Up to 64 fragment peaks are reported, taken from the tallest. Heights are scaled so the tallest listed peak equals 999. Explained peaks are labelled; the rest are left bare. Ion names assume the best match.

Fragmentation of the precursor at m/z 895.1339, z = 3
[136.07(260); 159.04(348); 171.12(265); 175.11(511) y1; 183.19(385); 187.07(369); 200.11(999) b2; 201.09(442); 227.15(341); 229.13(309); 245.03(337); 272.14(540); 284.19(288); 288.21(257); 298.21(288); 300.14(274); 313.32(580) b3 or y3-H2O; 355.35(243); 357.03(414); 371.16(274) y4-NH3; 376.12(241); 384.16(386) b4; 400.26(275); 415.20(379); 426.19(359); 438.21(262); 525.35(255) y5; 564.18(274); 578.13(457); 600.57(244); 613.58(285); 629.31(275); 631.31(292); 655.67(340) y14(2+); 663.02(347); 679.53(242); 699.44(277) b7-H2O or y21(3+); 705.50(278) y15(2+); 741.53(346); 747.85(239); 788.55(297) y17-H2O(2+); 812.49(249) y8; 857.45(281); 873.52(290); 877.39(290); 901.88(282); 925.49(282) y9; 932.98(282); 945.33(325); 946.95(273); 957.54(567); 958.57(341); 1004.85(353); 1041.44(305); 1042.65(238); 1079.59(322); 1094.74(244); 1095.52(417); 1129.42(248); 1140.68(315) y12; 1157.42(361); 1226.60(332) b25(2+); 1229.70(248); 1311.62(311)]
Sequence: AQLAFGEIMELAVGLGGTITGEHGVGR
How sure: 0.90
PTMs: none; Calculated monoisotopic mass: 2682.3799 Da; Matched intensity: 25%; Bonds covered: 10 of 26; Organism: Mycolicibacterium smegmatis; Observed mass: 2682.380 Da

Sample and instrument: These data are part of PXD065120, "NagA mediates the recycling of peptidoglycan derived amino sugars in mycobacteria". The sample is from Mycolicibacterium smegmatis. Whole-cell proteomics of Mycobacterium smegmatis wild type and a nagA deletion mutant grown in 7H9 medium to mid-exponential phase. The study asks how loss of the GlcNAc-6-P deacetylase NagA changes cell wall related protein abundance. Sample conditions: material: whole cells; medium: Middlebrook 7H9; time: mid-exponential phase (OD600 0.8); genotype: wild type. The peptides result from digestion with trypsin. Note that the instrument was Orbitrap Fusion. Fragments were measured at unit resolution, so match them within 0.5 m/z.